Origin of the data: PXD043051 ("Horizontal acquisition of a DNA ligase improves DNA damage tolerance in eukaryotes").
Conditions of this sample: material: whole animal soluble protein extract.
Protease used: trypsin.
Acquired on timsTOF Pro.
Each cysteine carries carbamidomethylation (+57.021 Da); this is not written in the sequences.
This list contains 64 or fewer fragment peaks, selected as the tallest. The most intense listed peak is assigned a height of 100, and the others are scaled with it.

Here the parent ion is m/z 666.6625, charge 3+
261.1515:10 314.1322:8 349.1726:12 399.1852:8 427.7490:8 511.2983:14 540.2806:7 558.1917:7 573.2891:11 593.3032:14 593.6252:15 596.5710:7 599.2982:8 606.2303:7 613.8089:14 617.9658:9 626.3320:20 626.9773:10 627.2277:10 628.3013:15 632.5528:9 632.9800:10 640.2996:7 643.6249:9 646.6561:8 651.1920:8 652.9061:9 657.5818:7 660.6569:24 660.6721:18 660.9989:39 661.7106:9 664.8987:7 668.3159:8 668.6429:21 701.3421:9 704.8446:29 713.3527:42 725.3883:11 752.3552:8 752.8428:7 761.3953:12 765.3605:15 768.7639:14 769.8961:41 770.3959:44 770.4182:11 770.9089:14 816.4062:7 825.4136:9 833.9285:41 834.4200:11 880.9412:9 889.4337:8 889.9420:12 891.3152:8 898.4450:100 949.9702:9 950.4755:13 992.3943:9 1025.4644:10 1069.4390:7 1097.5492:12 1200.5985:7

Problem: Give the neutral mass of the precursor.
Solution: 1996.966 Da; that is (m/z − 1.00728) times 3.

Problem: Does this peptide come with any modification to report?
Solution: Yep: deamidation on N13.

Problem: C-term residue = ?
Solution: Lysine [K].

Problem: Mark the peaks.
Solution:
261.1515 y2
314.1322 b3-H2O
511.2983 y4
540.2806 y9-H2O²⁺
573.2891 b5
599.2982 y15³⁺
613.8089 y10²⁺
626.3320 y5
628.3013 b11-H2O²⁺
632.9800 y16³⁺
660.6569 precursor-H2O³⁺
660.9989 precursor-NH3³⁺
701.3421 b6
704.8446 y12-NH3²⁺
713.3527 y12²⁺
725.3883 y6
761.3953 y13-NH3²⁺
769.8961 y13²⁺
770.3959 y13²⁺ iso1
825.4136 y14-NH3²⁺
833.9285 y14²⁺
889.4337 y15-H2O²⁺
889.9420 y15-NH3²⁺
898.4450 y15²⁺
1097.5492 y9

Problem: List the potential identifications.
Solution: TTEQLQAEEDKVN[Deamidated]HLNK [fairly confident]